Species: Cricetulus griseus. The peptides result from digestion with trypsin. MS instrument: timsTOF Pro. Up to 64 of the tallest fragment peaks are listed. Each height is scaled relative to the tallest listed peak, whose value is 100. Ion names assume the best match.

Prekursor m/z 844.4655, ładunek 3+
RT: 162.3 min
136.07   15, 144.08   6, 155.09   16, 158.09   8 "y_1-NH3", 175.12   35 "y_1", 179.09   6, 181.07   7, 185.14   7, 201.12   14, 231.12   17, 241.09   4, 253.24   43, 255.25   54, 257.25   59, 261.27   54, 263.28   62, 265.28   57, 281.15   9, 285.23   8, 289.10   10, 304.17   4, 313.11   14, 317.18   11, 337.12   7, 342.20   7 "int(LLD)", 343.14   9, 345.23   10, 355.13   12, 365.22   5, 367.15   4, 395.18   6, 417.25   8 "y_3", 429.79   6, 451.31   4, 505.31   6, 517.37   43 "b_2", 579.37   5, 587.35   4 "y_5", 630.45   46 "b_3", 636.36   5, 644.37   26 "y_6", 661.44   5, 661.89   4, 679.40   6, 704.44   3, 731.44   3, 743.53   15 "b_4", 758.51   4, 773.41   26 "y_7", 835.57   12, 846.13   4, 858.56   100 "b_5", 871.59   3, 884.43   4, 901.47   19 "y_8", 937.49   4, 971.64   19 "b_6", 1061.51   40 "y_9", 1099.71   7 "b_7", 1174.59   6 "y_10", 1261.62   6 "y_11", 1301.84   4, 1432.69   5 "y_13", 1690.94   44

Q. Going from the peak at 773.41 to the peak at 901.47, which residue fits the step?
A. gap=128.06; residue=glutamine (Q); residue mass=128.06

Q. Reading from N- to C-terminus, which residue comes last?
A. Residue: arginine (R).

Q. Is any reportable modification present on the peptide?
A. Yes, namely a TMTpro tag on the N-terminus and carbamidomethylation on C12.

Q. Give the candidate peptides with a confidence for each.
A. (+304.21)-LVLLDLQGNSLC(+57.02)QEGGILER
ID confidence: high